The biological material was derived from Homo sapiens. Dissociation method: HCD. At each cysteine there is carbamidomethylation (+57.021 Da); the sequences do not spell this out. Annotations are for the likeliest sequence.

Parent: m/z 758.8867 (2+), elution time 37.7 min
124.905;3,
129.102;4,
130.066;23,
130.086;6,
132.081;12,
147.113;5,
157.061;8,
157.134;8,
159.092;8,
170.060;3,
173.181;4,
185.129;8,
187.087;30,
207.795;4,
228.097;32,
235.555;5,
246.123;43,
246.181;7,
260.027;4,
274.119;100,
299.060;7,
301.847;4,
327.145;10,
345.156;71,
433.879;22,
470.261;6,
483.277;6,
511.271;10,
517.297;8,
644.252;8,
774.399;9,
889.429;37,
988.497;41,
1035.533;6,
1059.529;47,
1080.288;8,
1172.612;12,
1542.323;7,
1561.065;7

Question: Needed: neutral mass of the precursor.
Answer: Multiplying (m/z − 1.00728) by 2 gives a neutral mass of 1515.759 Da.

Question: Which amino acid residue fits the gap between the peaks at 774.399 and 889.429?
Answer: The observed gap, 115.030, agrees with the residue mass of aspartate (D), 115.027.

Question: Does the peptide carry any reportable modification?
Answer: No, there is none to report.

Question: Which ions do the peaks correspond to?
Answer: b2+ = 274.119, b3+ = 345.156, y10+ = 1059.529, a2+ = 246.123, y9+ = 988.497, y8+ = 889.429, y11+ = 1172.612, b3-H2O+ = 327.145, b5-H2O+ = 511.271, y7+ = 774.399, internal-AL-CO = 157.134, y5+ = 517.297, immonium W = 159.092, internal-AL = 185.129, y2+ = 246.181, y1-NH3+ = 130.086, y1+ = 147.113, y1-H2O+ = 129.102

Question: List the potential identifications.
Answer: SWALAVDEQEAAVK
Conf.: 99%

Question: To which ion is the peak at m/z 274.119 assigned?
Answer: For m/z 274.119, the assignment is b2+: the first 2 residues (SW), charge 1+.

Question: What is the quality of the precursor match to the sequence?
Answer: Error in ppm: +1.3 (calculated m/z 758.8857).

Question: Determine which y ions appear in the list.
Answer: y1, y2, y5, y7, y8, y9, y10 and y11.

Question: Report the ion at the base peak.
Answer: m/z: 274.119 | Ion: b2+ | Description: the first 2 residues (SW), charge 1+